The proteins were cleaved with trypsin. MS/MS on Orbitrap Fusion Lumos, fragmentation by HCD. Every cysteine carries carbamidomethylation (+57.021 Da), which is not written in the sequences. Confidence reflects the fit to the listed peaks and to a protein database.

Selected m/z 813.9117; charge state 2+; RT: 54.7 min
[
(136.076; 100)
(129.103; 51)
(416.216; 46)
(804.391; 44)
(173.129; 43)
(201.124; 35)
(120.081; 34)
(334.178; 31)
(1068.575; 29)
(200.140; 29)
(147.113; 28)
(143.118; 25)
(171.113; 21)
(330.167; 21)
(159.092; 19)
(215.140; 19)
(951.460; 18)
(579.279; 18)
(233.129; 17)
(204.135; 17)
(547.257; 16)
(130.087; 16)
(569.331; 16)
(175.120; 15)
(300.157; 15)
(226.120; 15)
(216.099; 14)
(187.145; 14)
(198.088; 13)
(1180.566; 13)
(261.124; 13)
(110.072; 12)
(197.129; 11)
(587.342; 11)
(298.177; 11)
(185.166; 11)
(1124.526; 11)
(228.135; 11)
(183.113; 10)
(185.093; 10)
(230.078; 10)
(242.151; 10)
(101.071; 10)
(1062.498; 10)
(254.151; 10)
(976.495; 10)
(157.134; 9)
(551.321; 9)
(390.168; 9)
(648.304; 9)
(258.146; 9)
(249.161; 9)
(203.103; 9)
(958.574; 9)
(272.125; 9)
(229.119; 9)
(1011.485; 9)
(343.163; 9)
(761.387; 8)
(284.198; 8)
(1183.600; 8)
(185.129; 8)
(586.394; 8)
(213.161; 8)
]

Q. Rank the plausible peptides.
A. IGYLTQFPQYPDGK
Certainty: 99%

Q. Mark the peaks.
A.
m/z 147.113: y_1
m/z 204.135: y_2
m/z 416.216: y_4
m/z 579.279: y_5
m/z 804.391: y_7
m/z 951.460: y_8
m/z 1180.566: y_10
m/z 171.113: b_2
m/z 334.178: b_3
m/z 129.103: y_1-H2O
m/z 130.087: y_1-NH3
m/z 1062.498: y_9-NH3
m/z 143.118: a_2
m/z 101.071: immonium Q
m/z 120.081: immonium F
m/z 136.076: immonium Y
Apparently also in the isolation window: NLPYESYITPMGDK/2 at m/z 814.39, with b_2 228.135, y_5 547.257, y_6 648.304, y_7 761.387, y_9 1011.485